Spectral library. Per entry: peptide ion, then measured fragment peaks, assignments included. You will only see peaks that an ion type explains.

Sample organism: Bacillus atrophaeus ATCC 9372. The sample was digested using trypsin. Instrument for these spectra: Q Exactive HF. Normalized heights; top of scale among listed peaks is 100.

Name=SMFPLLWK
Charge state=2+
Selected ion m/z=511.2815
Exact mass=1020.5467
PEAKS
84.08 [19] Imm-K-NH3
86.10 [49] Imm-L/I
120.08 [99] Imm-F
129.10 [19] y1-H2O+
130.09 [9] y1-NH3+
147.11 [19] y1+
159.09 [4] Imm-W
183.15 [6] internal-PL-CO
191.08 [100] a2+
199.18 [7] internal-LL-CO
211.14 [22] internal-PL
217.13 [7] internal-FP-CO
219.08 [58] b2+
227.17 [3] internal-LL
245.13 [7] internal-FP
300.17 [5] internal-LW
316.17 [3] y2-NH3+
324.23 [28] internal-PLL
328.71 [20] y5++
333.19 [37] y2+
358.21 [10] internal-FPL
402.24 [5] y6++
446.27 [23] y3+
471.30 [11] internal-FPLL
559.36 [12] y4+
656.41 [65] y5+
803.48 [37] y6+
Certainty: very high